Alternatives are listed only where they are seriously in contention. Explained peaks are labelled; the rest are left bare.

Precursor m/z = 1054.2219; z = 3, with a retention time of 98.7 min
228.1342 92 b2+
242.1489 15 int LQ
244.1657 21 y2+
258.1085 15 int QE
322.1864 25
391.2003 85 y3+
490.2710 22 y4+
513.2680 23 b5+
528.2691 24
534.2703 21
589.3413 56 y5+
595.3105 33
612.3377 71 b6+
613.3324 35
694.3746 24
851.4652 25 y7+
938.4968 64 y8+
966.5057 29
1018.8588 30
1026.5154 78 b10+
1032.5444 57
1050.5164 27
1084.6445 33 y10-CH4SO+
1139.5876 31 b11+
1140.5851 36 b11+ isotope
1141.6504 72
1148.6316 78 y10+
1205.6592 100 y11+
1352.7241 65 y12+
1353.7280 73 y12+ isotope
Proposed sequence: [Carbamidomethyl]-GLIDGVVEADLVEALQEFGPISYVVVM[Oxidation]PK
Confidence in the match: about even
Alternatives: GLID[Carbamidomethyl]GVVEADLVEALQEFGPISYVVVM[Oxidation]PK, less likely
Same sequence; the site is what is uncertain.
Precursor neutral mass: 3159.644 Da

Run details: In terms of species, the sample is from Homo sapiens. The sample: strain: HEK293T; material: cells; treatment: paclitaxel (mitotic arrest); time: mitosis; medium: DMEM with 10% fetal bovine serum; extract: anti-FLAG immunoprecipitation, in-gel digest. For digestion, trypsin was used. Acquisition details: instrument Q Exactive HF, fragmentation HCD.